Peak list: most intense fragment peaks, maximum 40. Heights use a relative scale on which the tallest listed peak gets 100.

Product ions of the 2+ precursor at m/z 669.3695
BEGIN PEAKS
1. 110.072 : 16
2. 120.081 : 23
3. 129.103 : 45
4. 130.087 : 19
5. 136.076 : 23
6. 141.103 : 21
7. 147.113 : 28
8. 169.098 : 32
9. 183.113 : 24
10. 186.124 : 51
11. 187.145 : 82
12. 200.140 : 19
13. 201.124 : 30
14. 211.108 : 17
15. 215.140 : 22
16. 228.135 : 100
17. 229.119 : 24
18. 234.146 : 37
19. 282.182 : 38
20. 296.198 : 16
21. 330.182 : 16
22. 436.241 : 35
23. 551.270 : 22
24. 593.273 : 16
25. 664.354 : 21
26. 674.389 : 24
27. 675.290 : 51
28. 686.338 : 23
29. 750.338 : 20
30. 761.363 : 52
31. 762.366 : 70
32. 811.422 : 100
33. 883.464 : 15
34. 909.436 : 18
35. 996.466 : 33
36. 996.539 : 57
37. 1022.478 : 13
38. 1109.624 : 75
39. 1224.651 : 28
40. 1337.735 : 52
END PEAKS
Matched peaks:
immonium F: 120.081
y1-H2O: 129.103
y1-NH3: 130.087
y1: 147.113
a2: 201.124
b2-H2O: 211.108
b2: 229.119
y2: 234.146
y4: 436.241
y5: 551.270
y6: 664.354
b5: 674.389
y7: 811.422
y8: 996.539
y9: 1109.624
y10: 1224.651
parent: 1337.735
Peptide candidates:
* IDLK(+57.02)FIDTTSK 90%
PTMs: carbamidomethylation on K4
Molecular formula: C60H100N14O20
Intensity explained: 45%
Bonds covered: 9 of 10
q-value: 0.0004
Protein match: Large ribosomal subunit protein uL3 (Rpl3, P27659)
Position in protein: 363-373
Stretches of unproven order: none

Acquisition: The sample is from Mus musculus. The peptides come from proteins digested with trypsin. For these measurements the instrument was Q Exactive HF. Fragment peaks have been charge-reduced to 1+ wherever their charge could be determined.